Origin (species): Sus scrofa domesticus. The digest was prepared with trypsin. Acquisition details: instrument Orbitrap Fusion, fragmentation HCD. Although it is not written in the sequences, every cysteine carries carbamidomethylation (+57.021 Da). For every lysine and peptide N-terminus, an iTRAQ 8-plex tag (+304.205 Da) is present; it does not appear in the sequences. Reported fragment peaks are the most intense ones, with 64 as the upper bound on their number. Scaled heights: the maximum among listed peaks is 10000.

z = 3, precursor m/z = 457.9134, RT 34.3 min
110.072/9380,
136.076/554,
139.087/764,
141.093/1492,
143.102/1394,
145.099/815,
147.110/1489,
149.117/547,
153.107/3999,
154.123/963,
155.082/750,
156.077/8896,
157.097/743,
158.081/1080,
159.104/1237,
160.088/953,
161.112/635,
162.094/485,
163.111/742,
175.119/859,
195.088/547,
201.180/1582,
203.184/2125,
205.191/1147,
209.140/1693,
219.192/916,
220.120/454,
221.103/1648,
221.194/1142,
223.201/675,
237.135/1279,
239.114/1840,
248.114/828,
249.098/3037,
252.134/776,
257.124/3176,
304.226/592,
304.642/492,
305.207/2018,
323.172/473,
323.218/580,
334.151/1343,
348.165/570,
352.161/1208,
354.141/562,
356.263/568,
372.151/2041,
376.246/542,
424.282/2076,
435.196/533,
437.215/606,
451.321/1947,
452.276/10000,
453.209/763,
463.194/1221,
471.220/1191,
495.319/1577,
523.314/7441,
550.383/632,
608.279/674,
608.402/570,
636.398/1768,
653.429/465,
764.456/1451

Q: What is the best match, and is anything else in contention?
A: FALQHVDTH
ID confidence: 99%
Could also be: none in contention

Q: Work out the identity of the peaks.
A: imm H (110.07), y1+ (156.08), int HV-CO (209.14), int HV (237.14), y2-H2O+ (239.11), y2+ (257.12), y5++ (304.64), int HVD (352.16), y3-H2O+ (354.14), y3+ (372.15), a1+ (424.28), b1+ (452.28), y4-H2O+ (453.21), y4+ (471.22), a2+ (495.32), b2+ (523.31), y5+ (608.28), a3+ (608.40), b3+ (636.40), b4+ (764.46)